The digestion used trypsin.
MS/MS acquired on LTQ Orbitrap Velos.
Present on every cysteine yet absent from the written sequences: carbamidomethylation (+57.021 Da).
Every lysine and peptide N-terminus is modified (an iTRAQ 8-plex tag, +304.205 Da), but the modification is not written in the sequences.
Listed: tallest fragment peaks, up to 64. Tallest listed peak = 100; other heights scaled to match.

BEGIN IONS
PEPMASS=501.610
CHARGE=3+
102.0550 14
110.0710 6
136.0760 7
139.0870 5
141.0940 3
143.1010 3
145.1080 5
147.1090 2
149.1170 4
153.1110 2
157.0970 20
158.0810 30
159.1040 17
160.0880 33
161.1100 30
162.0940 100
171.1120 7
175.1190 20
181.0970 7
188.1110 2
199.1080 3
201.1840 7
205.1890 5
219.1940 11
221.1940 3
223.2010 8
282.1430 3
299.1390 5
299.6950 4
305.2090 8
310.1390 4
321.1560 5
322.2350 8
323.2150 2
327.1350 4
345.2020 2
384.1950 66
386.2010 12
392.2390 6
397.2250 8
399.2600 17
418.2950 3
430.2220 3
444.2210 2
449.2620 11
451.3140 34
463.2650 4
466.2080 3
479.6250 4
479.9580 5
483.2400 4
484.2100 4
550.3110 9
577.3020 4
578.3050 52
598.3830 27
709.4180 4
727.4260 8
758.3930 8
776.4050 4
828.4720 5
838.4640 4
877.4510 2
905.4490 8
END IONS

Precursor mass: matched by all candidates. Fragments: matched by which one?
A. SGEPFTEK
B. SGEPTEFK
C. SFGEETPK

B (SGEPTEFK). Matched fragment ions of the b and y series: 6 for A, 11 for B and 2 for C.

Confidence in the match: 0.90
Peak assignments: 578.31 b3; 451.31 y1; 598.38 y2; 102.06 imm E; 449.26 b2; 550.31 a3; 758.39 b5-H2O; 727.43 y3; 905.45 b6; 305.21 whole tag; 392.24 b1; 828.47 y4; 776.41 b5; 463.27 y5++; 709.42 y3-H2O; 299.70 y2++; 877.45 a6